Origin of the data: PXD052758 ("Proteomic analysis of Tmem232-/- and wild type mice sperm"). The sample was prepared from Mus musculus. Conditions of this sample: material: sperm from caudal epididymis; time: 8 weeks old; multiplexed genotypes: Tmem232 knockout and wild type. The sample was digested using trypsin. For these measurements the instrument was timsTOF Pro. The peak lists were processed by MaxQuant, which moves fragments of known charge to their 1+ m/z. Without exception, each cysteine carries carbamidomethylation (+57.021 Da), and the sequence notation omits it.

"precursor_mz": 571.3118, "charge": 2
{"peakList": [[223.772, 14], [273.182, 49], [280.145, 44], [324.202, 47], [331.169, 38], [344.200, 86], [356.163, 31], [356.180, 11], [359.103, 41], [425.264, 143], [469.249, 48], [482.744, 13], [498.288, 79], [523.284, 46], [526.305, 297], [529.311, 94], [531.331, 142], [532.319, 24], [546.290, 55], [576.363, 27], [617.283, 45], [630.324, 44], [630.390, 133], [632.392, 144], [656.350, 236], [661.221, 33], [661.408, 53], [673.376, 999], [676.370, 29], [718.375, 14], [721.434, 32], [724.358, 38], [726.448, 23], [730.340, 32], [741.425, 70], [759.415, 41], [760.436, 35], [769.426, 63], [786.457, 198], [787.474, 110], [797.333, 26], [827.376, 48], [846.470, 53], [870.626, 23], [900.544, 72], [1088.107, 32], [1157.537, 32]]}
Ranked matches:
#1 (-17.03)-QMLLFTHIR, 0.98
Modified residues: cyclisation to pyroglutamate on the N-terminus
Elemental formula: C53H84N14O12S
Bond coverage: 4 of 8
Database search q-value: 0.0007
Protein match: E3 ubiquitin-protein ligase HUWE1 (Huwe1, Q7TMY8)
Location: 254-262
Protein's organism: Mus musculus
Measured neutral mass: 1140.609 Da
Residues whose order the peaks leave open: Q1-L3, H7-R9
What each peak is:
- y3, 425.264
- y4, 526.305
- y5, 673.376
- y6, 786.457
- b3, 356.163
- b4, 469.249
- y5-NH3, 656.350
- y6-NH3, 769.426